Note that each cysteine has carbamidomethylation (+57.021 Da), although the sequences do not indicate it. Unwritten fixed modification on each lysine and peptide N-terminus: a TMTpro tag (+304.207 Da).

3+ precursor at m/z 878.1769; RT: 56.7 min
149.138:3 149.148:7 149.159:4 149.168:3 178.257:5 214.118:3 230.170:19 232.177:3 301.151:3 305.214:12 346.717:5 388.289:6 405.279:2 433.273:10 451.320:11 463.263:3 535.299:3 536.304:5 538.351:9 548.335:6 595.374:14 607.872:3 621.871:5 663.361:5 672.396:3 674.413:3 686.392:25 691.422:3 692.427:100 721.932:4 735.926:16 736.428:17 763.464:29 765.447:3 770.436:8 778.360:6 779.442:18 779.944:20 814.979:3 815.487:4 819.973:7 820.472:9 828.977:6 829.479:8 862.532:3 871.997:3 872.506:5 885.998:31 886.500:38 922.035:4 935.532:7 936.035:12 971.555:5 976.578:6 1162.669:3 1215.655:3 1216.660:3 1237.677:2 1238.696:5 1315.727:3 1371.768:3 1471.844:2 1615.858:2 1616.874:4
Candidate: QTEKFEVSVNVAPGSK (confidence 0.99)
Modified residues: only the fixed ones
Molecular formula: C99[13C]21H197N23[15N]6O35
Theoretical neutral mass: 2631.5054 Da
Share of listed intensity explained: 78%
Protein: Inter alpha-trypsin inhibitor, heavy chain 4 (Itih4, A6X935)
Protein's organism: Mus musculus
Order taken from the database: T2-E3
Identified fragments:
149.138 3 ?
149.148 7 ?
149.159 4 ?
149.168 3 ?
178.257 5 ?
214.118 3 VN internal
230.170 19 ?
232.177 3 ?
301.151 3 SVN internal
305.214 12 tag ion
346.717 5 y4^2+
388.289 6 ?
405.279 2 a1
433.273 10 b1
451.320 11 y1
463.263 3 ?
535.299 3 ?
536.304 5 ?
538.351 9 y2
548.335 6 b4^2+
595.374 14 y3
607.872 3 ?
621.871 5 b5^2+
663.361 5 b3
672.396 3 ?
674.413 3 y4-H2O
686.392 25 b6^2+
691.422 3 ?
692.427 100 y4
721.932 4 ?
735.926 16 b7^2+
736.428 17 b7^2+ isotope
763.464 29 y5
765.447 3 ?
770.436 8 b8-H2O^2+
778.360 6 ?
779.442 18 b8^2+
779.944 20 b8^2+ isotope
814.979 3 ?
815.487 4 ?
819.973 7 b9-H2O^2+
820.472 9 b9-H2O^2+ isotope
828.977 6 b9^2+
829.479 8 b9^2+ isotope
862.532 3 y6
871.997 3 ?
872.506 5 parent-NH3^3+
885.998 31 b10^2+
886.500 38 b10^2+ isotope
922.035 4 ?
935.532 7 b11^2+
936.035 12 b11^2+ isotope
971.555 5 ?
976.578 6 y7
1162.669 3 y9
1215.655 3 ?
1216.660 3 ?
1237.677 2 ?
1238.696 5 ?
1315.727 3 ?
1371.768 3 b6
1471.844 2 ?
1615.858 2 ?
1616.874 4 ?

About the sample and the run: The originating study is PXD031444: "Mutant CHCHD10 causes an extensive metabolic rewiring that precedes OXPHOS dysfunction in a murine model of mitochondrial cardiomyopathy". The sample comes from Mus musculus. Conditions of this sample: material: heart. The peptides come from proteins digested with trypsin. Run on Orbitrap Fusion Lumos, fragmented with HCD.